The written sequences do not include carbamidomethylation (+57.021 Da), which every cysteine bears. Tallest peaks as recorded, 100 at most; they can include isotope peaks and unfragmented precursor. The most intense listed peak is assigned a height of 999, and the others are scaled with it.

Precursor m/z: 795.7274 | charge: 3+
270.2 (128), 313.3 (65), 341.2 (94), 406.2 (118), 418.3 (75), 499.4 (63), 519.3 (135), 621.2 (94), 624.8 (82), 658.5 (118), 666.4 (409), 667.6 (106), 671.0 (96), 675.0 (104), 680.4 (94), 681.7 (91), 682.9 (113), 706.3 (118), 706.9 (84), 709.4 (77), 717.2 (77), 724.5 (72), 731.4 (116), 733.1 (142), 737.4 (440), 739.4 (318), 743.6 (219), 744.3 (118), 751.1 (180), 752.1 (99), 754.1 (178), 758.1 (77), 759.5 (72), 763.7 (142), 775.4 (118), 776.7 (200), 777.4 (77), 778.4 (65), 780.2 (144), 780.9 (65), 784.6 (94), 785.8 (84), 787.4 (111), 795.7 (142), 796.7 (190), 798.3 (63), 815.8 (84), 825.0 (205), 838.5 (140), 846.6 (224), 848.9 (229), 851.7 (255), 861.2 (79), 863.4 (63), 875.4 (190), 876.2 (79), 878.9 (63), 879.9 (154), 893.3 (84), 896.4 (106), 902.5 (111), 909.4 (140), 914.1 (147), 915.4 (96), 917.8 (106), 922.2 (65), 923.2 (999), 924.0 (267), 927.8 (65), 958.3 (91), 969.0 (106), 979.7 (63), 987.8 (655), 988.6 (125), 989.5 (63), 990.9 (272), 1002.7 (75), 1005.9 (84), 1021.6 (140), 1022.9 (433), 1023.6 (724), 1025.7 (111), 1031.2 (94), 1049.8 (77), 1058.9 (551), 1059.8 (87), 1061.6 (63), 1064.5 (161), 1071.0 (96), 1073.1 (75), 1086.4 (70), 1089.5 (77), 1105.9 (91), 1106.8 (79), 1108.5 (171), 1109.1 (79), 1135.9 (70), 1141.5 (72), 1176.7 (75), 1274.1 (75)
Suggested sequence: AVVAAEPSCDILLDATAFLCAR and a sodium ion in place of a proton (+21.982 Da), position not fixed by the fragments
Conf.: fairly confident
Runners-up: none found
Species: Trypanosoma brucei | Observed mass: 2384.160 Da
Peak labels: 406.2 y3, 519.3 y4, 666.4 y5, 737.4 y6, 838.5 y7, 909.4 y8, 751.1 y13^2, 923.2 y16^2, 987.8 y17^2, 1022.9 y18^2, 1058.9 y19^2, 1108.5 y20^2, 270.2 b3, 341.2 b4, 624.8 b12^2, 825.0 b16^2, 1061.6 b20-H2O^2, 313.3 a4

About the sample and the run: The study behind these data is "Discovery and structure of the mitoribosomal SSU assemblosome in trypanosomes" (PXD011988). The analysed material came from Trypanosoma brucei brucei TREU927. Experimental condition: strain: TREU927; material: affinity-purified mitoribosomal small subunit assembly intermediate. For digestion, trypsin was used. MS used: LTQ Orbitrap Elite. Fragments were measured at unit resolution, so match them within 0.5 m/z.